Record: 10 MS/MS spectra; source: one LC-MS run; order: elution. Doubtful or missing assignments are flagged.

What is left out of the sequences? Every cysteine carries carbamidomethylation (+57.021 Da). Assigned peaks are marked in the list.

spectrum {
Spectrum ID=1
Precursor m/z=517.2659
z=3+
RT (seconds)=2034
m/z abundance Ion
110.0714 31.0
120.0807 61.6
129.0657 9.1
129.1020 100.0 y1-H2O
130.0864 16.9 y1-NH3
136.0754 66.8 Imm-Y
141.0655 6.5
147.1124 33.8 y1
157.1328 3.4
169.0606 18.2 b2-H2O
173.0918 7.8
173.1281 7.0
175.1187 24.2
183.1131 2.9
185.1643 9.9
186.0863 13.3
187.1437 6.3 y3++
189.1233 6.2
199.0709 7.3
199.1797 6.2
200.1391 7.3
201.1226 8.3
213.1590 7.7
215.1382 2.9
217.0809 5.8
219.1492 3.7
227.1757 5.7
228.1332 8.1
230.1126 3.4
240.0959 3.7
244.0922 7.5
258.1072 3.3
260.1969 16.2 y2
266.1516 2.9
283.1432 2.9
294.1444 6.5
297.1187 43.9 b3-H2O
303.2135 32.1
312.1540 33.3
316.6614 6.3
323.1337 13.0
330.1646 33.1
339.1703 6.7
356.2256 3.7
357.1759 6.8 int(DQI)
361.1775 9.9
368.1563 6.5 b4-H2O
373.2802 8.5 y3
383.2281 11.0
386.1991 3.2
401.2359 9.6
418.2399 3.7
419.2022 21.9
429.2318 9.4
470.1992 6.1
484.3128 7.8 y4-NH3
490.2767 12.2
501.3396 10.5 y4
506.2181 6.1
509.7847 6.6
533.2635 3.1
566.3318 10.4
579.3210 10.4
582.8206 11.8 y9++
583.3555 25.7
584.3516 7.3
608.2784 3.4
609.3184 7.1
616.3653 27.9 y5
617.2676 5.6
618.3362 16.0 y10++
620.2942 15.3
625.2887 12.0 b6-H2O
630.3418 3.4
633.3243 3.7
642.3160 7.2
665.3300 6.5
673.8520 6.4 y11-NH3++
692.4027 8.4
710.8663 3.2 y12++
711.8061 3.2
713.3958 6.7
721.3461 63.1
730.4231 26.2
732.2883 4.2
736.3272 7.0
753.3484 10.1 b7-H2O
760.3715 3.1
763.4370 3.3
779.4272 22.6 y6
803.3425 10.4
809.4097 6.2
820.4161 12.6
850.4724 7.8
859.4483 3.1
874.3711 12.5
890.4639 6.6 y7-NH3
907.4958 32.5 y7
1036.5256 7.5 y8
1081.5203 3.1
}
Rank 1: EGQAKEQYDQILK, 0.99
PTMs: none
Calculated mass: 1548.7784 Da
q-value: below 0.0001
Measured neutral mass: 1548.776 Da
Probably co-isolated: KGVAINFVTSDDKR (3+, m/z 517.28): y1 175.1187, y2 303.2135, b4 356.2256, y3 418.2399, y4 533.2635, b6 583.3555, y5 620.2942, y6 721.3461, b7 730.4231, y7 820.4161, y9 1081.5203

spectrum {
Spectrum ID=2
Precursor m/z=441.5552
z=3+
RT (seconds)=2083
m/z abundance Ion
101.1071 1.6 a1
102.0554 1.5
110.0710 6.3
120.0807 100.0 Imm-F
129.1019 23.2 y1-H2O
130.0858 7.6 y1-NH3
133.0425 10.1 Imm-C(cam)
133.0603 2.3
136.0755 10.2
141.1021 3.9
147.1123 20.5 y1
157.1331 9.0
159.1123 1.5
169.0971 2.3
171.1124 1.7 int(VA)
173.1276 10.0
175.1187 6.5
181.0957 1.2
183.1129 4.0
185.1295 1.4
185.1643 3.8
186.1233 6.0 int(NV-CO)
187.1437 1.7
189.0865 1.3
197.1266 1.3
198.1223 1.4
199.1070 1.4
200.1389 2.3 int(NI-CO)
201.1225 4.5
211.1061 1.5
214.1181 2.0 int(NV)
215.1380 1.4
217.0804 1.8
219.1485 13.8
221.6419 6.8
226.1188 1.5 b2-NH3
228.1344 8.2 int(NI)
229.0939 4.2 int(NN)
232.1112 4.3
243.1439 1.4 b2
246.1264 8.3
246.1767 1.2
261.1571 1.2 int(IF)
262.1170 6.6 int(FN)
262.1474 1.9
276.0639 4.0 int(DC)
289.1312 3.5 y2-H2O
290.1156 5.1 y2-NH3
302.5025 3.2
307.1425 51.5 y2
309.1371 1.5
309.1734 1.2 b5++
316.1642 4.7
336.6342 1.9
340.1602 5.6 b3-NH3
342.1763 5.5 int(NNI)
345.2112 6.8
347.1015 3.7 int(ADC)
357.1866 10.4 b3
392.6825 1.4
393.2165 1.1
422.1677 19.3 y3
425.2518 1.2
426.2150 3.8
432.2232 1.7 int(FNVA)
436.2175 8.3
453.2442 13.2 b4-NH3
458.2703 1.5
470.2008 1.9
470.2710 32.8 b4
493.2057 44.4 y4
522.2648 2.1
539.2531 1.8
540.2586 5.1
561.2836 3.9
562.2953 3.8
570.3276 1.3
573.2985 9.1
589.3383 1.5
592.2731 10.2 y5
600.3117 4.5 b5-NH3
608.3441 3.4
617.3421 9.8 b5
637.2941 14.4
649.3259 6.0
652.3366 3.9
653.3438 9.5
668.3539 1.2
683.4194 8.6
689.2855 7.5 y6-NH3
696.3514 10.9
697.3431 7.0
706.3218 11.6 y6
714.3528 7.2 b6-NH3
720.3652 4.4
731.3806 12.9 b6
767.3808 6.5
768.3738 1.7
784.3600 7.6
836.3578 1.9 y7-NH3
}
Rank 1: KNNIFNVADCK, 0.99
PTMs: only the fixed ones
Calculated mass: 1321.6449 Da
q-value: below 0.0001
Measured neutral mass: 1321.644 Da

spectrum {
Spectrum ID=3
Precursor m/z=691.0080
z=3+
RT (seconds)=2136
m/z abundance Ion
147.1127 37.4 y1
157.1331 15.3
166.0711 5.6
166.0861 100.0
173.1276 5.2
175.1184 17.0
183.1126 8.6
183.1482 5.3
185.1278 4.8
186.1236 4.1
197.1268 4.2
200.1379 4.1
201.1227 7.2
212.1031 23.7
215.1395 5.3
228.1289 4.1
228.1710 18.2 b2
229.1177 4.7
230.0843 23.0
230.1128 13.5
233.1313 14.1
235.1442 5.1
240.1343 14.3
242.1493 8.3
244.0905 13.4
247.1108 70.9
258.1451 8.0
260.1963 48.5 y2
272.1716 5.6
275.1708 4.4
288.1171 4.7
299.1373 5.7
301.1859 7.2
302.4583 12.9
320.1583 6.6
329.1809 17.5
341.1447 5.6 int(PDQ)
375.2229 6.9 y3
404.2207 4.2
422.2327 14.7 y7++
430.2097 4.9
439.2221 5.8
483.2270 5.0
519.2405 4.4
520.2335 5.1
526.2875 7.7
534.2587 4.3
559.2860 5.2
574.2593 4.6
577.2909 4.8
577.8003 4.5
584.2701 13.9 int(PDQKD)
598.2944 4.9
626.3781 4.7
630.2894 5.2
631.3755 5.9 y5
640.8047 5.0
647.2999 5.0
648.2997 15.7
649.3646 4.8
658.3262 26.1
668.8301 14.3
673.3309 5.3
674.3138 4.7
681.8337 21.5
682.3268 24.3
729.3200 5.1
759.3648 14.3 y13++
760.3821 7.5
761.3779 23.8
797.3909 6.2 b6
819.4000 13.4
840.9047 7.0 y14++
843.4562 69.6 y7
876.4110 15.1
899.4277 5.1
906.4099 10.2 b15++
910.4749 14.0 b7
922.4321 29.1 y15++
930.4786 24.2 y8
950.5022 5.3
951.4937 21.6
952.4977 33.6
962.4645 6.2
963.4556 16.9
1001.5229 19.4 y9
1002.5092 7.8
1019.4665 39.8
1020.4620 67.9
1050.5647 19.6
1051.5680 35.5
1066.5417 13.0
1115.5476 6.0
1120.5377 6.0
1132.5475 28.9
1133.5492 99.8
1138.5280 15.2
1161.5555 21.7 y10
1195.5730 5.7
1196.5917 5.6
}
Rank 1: VKYYNELCASPDQKDLK, 0.99
PTMs: only the fixed ones
Calculated mass: 2070.0092 Da
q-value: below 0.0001
Measured neutral mass: 2070.002 Da
Probably co-isolated: VM[Oxidation]IGSDLQDEQK (2+, m/z 689.83): b2 247.1108, y2 275.1708, y4 519.2405, y5 647.2999, y6 760.3821, y9 1019.4665, y10 1132.5475

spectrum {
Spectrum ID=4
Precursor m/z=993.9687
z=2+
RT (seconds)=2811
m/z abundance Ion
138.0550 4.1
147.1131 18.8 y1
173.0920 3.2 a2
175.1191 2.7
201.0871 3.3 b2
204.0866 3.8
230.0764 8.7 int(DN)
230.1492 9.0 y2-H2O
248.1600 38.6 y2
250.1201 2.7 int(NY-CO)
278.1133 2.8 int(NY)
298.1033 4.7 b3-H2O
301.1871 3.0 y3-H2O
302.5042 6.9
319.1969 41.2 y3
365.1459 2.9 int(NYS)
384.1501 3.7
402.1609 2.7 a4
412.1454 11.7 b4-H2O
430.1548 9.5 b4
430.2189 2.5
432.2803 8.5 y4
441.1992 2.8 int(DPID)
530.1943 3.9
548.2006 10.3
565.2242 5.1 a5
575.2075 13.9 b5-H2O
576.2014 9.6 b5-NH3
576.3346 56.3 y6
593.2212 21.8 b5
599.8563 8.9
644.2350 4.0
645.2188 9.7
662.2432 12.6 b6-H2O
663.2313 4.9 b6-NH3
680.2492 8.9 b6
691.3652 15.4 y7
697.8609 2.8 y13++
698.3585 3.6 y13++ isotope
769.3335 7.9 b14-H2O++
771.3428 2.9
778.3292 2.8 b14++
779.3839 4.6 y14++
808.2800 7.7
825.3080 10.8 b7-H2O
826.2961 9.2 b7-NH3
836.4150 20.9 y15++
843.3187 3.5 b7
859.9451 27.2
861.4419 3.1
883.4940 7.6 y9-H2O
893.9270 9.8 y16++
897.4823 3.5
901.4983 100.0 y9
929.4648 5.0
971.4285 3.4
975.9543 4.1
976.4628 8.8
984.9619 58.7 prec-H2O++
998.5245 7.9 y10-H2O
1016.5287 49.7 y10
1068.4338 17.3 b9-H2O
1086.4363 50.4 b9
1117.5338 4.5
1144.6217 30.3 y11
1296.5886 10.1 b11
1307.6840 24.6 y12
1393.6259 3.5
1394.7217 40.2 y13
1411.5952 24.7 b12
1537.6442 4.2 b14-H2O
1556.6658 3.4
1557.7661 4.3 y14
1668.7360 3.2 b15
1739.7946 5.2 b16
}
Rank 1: EADNYSYKDPIDGSIATK, 0.99
PTMs: none
Calculated mass: 1985.9218 Da
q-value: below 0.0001
Measured neutral mass: 1985.923 Da

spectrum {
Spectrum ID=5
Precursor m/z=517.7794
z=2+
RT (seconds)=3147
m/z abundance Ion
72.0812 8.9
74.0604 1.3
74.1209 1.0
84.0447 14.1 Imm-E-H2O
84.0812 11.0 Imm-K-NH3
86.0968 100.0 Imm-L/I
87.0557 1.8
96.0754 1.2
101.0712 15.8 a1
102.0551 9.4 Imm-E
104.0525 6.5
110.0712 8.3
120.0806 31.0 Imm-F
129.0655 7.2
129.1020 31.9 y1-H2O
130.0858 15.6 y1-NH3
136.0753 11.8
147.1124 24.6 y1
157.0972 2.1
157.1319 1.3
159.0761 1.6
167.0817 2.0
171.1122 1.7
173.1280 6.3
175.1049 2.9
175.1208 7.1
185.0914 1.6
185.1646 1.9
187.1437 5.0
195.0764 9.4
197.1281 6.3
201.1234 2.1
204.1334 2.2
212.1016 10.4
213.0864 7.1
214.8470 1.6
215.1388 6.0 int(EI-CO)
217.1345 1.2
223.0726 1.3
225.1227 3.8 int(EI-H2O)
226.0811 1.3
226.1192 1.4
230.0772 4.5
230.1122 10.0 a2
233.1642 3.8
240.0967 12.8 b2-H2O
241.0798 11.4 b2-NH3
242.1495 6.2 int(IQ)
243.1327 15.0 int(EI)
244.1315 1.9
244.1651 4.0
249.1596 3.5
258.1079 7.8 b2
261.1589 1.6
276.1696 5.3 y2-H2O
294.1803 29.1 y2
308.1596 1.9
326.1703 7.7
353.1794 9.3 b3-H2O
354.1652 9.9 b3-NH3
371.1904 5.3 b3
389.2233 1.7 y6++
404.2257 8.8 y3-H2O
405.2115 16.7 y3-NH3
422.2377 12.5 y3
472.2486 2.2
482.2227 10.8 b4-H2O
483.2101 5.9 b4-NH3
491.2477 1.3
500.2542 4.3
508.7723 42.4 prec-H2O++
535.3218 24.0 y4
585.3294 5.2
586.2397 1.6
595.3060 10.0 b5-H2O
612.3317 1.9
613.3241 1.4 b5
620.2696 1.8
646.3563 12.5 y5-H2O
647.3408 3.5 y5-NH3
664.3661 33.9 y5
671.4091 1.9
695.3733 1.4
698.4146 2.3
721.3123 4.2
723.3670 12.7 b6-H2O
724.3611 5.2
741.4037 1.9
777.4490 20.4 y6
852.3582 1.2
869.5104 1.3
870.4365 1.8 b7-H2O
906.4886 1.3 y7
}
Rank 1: QEIEIQFK, 0.99
PTMs: none
Calculated mass: 1033.5444 Da
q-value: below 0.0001
Measured neutral mass: 1033.544 Da
Probably co-isolated: SIRDIIMTCESPK (3+, m/z 517.26): b2 201.1234, y2 244.1651, b4 472.2486, b5 585.3294, y5 620.2696, b6 698.4146, y6 721.3123, y7 852.3582

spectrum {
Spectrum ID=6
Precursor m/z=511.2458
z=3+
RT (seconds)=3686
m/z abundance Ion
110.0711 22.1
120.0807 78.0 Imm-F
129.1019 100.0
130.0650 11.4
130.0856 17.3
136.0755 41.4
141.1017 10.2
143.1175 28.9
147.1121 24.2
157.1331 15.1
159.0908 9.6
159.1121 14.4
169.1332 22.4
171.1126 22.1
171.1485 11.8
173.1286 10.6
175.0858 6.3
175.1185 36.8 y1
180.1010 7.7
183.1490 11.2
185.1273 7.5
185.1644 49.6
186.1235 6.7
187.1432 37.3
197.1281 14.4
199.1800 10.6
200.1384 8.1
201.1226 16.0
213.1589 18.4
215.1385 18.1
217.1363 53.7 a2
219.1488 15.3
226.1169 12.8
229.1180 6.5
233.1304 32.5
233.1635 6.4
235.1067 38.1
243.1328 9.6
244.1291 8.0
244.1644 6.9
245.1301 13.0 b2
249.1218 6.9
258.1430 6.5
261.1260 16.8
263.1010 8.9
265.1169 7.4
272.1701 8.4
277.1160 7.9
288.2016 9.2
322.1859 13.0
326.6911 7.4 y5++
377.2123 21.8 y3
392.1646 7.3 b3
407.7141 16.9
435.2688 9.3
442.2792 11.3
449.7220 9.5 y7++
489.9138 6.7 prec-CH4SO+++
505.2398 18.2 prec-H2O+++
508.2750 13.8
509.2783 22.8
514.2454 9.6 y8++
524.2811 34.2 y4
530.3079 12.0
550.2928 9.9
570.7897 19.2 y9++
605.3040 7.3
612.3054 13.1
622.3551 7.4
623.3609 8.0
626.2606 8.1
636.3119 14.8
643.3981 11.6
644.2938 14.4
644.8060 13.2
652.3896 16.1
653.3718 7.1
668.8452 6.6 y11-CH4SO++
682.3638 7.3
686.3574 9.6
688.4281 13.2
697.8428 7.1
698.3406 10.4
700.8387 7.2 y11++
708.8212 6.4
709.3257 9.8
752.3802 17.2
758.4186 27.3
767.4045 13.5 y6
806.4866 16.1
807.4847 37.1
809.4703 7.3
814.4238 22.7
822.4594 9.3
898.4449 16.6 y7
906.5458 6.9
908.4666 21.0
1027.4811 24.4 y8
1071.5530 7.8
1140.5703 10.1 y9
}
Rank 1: MLM[Oxidation]IEMDKFTTR, 0.50 or M[Oxidation]LMIEMDKFTTR, 0.40
The peaks do not settle the modification site.
Measured neutral mass: 1530.716 Da

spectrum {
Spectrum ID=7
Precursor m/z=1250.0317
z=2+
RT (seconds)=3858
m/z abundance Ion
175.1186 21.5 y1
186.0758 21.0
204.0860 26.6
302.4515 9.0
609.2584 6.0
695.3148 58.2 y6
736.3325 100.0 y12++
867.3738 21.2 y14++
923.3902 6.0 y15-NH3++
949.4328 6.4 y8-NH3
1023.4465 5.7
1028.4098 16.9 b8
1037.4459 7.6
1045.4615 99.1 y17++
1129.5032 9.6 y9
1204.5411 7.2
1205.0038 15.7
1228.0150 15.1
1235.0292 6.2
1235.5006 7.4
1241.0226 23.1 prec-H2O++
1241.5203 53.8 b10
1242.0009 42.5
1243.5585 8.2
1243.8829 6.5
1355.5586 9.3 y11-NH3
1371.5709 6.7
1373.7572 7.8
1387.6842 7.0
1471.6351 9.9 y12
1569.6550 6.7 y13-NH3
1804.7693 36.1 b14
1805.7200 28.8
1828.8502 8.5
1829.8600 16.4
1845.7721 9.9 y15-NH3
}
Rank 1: MYDNIEFDVNEYRDTCGTTR, 0.90
PTMs: only the fixed ones
Calculated mass: 2498.0478 Da
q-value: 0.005
Measured neutral mass: 2498.049 Da

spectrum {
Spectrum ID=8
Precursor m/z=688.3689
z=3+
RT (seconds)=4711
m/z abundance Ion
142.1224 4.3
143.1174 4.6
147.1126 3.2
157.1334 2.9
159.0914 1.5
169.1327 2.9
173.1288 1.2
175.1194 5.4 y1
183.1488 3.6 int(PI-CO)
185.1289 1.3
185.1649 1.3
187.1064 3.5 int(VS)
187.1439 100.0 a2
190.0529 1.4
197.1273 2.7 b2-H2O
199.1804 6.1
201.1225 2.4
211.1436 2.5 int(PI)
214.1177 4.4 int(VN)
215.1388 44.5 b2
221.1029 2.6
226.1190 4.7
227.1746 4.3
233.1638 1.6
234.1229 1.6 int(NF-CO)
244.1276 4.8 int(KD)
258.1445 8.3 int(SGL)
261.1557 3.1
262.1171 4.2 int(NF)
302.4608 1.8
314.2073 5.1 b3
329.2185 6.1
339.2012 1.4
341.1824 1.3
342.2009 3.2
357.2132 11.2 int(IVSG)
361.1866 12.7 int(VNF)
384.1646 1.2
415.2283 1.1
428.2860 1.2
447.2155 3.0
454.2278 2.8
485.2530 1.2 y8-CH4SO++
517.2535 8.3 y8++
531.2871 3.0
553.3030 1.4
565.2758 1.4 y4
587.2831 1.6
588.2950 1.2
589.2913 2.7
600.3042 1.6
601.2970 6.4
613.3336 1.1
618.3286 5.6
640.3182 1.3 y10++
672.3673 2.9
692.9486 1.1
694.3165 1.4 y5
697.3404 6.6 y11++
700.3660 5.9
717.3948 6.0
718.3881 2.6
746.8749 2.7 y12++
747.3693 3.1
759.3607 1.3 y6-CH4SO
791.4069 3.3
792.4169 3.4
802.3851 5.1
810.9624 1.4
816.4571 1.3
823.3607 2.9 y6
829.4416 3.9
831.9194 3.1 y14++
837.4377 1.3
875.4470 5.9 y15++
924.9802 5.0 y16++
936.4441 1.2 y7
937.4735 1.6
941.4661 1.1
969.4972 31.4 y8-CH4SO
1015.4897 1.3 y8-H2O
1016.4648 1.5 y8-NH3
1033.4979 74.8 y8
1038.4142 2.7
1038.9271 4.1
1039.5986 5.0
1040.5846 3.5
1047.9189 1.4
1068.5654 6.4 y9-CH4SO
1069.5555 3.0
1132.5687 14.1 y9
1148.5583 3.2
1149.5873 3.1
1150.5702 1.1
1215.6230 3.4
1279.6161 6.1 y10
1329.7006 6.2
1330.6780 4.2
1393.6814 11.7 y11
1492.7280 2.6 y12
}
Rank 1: TIVSGLVNFVPIEEM[Oxidation]KDR, 0.99
PTMs: oxidation on M15
Calculated mass: 2062.0769 Da
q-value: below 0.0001
Measured neutral mass: 2062.085 Da

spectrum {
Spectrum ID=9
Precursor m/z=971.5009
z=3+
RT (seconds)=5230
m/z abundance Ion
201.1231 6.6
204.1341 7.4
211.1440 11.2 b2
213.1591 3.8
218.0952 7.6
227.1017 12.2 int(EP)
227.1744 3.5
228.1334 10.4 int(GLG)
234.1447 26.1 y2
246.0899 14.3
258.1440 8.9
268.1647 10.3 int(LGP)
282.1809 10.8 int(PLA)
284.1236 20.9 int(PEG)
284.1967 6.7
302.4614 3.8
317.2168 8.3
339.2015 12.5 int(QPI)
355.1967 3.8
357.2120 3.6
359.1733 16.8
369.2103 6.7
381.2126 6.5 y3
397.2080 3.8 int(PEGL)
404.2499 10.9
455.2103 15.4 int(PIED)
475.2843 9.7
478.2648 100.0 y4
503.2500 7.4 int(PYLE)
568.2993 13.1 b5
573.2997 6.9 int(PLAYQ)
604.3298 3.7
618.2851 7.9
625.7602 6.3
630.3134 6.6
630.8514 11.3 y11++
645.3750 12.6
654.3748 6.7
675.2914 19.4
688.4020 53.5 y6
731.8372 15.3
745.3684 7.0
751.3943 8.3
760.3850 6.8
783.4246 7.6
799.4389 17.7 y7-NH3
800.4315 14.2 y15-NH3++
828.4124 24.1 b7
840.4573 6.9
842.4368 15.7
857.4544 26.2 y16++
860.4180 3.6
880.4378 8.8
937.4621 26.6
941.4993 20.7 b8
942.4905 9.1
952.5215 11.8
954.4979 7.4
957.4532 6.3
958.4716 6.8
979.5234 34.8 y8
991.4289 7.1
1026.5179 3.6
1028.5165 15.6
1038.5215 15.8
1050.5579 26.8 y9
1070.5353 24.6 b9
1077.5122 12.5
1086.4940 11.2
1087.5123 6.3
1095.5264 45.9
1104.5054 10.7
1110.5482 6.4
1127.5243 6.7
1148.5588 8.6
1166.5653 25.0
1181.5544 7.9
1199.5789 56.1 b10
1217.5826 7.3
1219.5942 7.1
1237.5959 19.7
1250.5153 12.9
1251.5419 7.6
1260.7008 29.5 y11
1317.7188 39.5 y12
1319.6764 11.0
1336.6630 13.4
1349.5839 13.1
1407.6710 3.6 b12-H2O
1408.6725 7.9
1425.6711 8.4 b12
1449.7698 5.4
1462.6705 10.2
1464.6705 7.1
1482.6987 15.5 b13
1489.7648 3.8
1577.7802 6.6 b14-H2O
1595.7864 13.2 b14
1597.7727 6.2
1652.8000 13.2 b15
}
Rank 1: LPIEDPYLEEPEGLGPLAYQPIPFSK, 0.99
PTMs: none
Calculated mass: 2911.4895 Da
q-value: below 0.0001
Measured neutral mass: 2911.481 Da
Probably co-isolated: NMITGTSQADCAVLIVAAGTGEFEAGISK (3+, m/z 971.15): b2 246.0899, b3 359.1733, y4 404.2499, y5 475.2843, y6 604.3298, y7 751.3943, y8 880.4378, y9 937.4621, y11 1095.5264, y12 1166.5653, y13 1237.5959, b12 1250.5153, b13 1349.5839, b14 1462.6705

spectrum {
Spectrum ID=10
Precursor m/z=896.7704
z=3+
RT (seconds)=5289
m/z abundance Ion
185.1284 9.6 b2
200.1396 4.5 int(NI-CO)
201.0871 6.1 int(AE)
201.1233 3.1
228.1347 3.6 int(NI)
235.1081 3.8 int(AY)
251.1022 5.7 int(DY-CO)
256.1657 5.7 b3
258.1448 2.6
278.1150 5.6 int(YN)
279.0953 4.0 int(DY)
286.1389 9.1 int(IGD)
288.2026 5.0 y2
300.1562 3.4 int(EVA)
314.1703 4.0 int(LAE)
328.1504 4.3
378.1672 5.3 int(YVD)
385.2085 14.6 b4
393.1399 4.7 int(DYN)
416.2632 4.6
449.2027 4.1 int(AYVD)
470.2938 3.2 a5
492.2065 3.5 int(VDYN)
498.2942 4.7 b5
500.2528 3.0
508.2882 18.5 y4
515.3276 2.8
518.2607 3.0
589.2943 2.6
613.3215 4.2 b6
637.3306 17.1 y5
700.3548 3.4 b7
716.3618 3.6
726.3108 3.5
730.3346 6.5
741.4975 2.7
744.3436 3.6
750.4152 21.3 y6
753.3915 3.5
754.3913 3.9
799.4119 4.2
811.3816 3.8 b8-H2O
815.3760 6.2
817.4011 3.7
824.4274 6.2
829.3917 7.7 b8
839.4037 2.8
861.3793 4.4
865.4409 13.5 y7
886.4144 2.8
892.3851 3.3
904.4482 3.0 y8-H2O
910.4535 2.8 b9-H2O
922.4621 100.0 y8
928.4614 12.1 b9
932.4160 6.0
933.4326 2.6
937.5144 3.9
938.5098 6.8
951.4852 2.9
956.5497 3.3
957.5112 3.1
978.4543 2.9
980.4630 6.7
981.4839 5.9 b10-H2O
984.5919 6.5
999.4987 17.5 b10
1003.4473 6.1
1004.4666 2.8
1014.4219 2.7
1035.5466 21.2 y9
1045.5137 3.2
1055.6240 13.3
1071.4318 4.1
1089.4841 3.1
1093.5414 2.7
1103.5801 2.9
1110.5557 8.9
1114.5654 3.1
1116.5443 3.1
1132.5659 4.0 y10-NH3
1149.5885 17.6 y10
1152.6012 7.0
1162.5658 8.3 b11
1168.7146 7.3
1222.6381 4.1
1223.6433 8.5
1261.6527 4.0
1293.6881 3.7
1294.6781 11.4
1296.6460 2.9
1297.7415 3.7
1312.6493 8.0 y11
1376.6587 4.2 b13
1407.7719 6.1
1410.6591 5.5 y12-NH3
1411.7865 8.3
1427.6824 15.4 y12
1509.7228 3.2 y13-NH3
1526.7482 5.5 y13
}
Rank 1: ALAELDSEVAYVDYNIGDIEGYIR, 0.99
PTMs: none
Calculated mass: 2687.2966 Da
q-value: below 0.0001
Measured neutral mass: 2687.289 Da

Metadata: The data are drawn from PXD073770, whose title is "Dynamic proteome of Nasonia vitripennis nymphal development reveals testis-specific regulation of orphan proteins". The analysed material came from Nasonia vitripennis. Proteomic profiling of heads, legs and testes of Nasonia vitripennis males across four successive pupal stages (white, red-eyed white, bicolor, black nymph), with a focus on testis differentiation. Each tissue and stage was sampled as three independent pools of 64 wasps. The peptides result from digestion with trypsin. MS instrument: Q Exactive HF.